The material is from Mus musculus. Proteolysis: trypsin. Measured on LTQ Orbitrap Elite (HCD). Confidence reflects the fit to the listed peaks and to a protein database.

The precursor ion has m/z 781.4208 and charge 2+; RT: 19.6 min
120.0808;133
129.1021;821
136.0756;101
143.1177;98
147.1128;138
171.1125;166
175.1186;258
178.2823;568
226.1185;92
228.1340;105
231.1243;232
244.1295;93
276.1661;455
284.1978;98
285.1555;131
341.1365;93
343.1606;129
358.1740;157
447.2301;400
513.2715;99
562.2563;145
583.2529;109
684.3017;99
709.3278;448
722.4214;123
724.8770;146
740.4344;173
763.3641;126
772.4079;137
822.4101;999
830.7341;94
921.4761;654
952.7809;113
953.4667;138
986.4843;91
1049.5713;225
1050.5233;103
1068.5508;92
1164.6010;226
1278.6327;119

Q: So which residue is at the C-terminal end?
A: R = arginine.

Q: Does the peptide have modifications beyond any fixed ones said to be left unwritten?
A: No, nothing to report.

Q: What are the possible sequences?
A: LGLNDKVLFDNTGR (very high, 99%)

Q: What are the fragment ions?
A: 822.41 is y7, 921.48 is y8, 709.33 is y6, 447.23 is y4, 175.12 is y1, 1164.60 is y10, 1049.57 is y9, 740.43 is b7, 171.11 is b2, 358.17 is internal-NDK, 724.88 is y13²⁺, 562.26 is y5, 772.41 is prec-H2O²⁺, 120.08 is immonium F, 285.16 is internal-GLN, 343.16 is internal-LND, 722.42 is b7-H2O, 1278.63 is y11, 228.13 is internal-LN, 143.12 is a2, 284.20 is b3, 244.13 is internal-DK

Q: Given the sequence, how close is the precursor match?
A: The calculated m/z comes out at 781.4203, for an error of +0.7 ppm.

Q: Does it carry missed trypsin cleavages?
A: 1 (after K6).

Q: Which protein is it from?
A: AP-1 complex subunit mu-1 (Ap1m1, P35585), residues 212 to 225.

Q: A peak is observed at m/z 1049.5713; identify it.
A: At m/z 1049.5713: y9, corresponding to the last 9 residues (KVLFDNTGR), charge 1+.